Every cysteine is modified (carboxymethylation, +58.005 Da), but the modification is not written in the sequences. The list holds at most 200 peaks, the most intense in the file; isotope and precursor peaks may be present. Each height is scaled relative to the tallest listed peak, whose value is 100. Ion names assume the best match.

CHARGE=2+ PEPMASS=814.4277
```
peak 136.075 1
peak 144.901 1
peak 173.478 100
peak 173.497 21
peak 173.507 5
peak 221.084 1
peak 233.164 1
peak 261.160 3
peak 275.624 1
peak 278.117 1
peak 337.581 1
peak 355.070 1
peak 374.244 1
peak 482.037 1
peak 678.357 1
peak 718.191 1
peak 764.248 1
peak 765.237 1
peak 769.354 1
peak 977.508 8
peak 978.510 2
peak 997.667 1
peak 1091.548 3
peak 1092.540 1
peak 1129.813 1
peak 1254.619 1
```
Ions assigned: 136.075: immonium Y; 233.164: a2+; 261.160: b2+; 374.244: b3+; 678.357: y6+; 977.508: y9+; 978.510: y9+ isotope; 1091.548: y10+; 1254.619: y11+
Likeliest peptide: LFLYNPTTGEFLGR
Confidence: 90%
Formula: C77H114N18O21; Bonds covered: 5 of 13; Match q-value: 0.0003; Protein match: Sodium/potassium-transporting ATPase subunit beta (ATP1B3, A0A8D0VNA1); Protein positions: 18-31; Precursor neutral mass: 1626.841 Da; Order taken from the database: L1-F2, P6-T8, G9-R14

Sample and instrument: This one is from Sus scrofa. The sample: material: small intestinal submucosa; treatment: decellularized (commercial). Proteins were digested with trypsin. The measurements were made on Orbitrap Fusion.